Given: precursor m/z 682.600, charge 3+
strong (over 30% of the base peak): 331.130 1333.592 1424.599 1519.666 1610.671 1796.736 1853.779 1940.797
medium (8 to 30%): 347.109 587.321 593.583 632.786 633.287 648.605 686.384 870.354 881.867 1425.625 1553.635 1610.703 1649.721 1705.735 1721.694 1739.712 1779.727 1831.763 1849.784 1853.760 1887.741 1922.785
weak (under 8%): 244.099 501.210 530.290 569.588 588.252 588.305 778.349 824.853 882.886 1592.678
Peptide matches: {"SGGEGEC[Carbamidomethyl]YM[Carbamidomethyl]C[Carbamidomethyl]GDVGHFAR": "very low", "SGGEGE[Carbamidomethyl]C[Carbamidomethyl]YMC[Carbamidomethyl]GDVGHFAR": "very low"}
Too few site-determining ions to place the modification firmly.
Neutral mass: 2044.778 Da
Annotation, taking the likeliest candidate:
| m/z | ion |
|---|---|
| 331.130 | b(4) |
| 686.384 | y(6) |
| 501.210 | y(9)-NH3^2+ |
| 530.290 | y(4) |

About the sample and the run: Sample: Arabidopsis thaliana. The sample: material: seedlings; time: 10 days; extract: anti-GFP immunoprecipitation. Digest: trypsin. MS2 spectra: CID, acquired on timsTOF Pro.